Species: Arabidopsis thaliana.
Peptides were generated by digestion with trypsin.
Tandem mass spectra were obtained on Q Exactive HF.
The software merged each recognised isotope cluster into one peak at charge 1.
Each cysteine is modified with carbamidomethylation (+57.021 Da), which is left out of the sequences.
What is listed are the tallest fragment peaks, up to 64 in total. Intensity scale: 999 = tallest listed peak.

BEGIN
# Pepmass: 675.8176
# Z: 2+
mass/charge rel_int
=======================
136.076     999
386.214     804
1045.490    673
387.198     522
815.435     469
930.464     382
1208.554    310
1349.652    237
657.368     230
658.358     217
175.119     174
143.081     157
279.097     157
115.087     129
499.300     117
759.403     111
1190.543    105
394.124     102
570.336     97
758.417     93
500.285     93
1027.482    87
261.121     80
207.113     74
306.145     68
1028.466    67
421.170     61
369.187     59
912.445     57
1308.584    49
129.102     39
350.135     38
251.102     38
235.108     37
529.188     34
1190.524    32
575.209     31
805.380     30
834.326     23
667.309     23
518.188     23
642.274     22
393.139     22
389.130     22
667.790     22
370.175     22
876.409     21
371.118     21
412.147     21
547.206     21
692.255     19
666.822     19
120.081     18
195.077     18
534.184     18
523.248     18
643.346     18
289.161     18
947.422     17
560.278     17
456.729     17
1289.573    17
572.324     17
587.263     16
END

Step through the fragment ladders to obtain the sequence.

From precursor m/z 675.8176 and charge 2+, the neutral mass comes to 1349.621 Da.

Starting from water plus a proton (19.018), the y series reads from the C-terminus:
y1 175.119: +156.101 = R
y2 289.161: +114.042 = N
y3 386.214: +97.053 = P
y4 499.300: +113.086 = L/I
y5 570.336: +71.036 = A
y6 657.368: +87.032 = S
y7 758.417: +101.049 = T
y8 815.435: +57.018 = G
y9 930.464: +115.029 = a mass that would fit D
y10 1045.490: +115.026 = D
y11 1208.554: +163.064 = Y
From the end of the y ladder to the whole peptide (MH+): 142.07 = a mass that would fit A + A

b ladder (N-terminus first), start = proton (1.007):
b2 143.081: +142.074 = a mass that would fit A + A
b3 306.145: +163.064 = Y
b4 421.170: +115.025 = D

Partial sequence: <gap 142.074>YD<gap 115.029>GTSALPNR. Each L may be isoleucine.

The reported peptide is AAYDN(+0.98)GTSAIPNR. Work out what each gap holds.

142.074: AA, 142.074 by calculation
115.029: N(+0.98), 115.027 by calculation
Calculated mass 1349.621 Da; observed 1349.621 Da.

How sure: 99%
Fragment annotation: [(136.076, "Y immonium"), (386.214, "y3"), (1045.490, "y10"), (815.435, "y8"), (930.464, "y9"), (1208.554, "y11"), (657.368, "y6"), (175.119, "y1"), (143.081, "b2"), (279.097, "internal YD"), (115.087, "a2"), (499.300, "y4"), (1190.543, "y11-18"), (394.124, "internal YDN(+0.98)"), (570.336, "y5"), (758.417, "y7"), (1027.482, "y10-18"), (207.113, "internal AY-28"), (306.145, "b3"), (1028.466, "y10-17"), (421.170, "b4"), (369.187, "y3-17"), (912.445, "y9-18"), (350.135, "internal AYD"), (251.102, "internal YD-28"), (235.108, "internal AY"), (575.209, "b6-18"), (834.326, "b9-18"), (667.309, "parent-17(2+)"), (518.188, "b5-18"), (389.130, "internal DN(+0.98)GT"), (523.248, "y10(2+)"), (289.161, "y2"), (456.729, "y9-18(2+)")]